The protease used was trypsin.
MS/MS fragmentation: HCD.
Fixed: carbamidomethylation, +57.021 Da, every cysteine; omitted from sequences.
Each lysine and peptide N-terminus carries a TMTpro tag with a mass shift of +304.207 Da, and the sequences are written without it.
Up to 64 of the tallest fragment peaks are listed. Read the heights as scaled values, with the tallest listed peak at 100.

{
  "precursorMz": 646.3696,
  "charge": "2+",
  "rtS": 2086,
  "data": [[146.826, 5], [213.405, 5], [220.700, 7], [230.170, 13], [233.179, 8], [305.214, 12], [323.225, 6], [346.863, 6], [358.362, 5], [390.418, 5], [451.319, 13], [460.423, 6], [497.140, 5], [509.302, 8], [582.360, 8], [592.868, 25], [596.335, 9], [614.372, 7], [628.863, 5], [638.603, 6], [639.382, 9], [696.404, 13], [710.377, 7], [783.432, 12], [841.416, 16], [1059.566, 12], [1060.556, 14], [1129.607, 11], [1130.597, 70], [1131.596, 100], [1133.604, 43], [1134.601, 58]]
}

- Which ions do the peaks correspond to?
  451.319 = y1+ +K | 582.360 = y2+ +M | 639.382 = y3+ +G | 696.404 = y4+ +G | 783.432 = y5+ +S | 509.302 = b2+ +GF | 596.335 = b3+ +S | 710.377 = b5+ +GG | 841.416 = b6+ +M | 305.214 = tag ion

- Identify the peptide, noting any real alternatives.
  GFSGGMK
Est. probability: 99%

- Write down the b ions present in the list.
  b2, b3, b5 and b6.

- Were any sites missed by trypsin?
  None.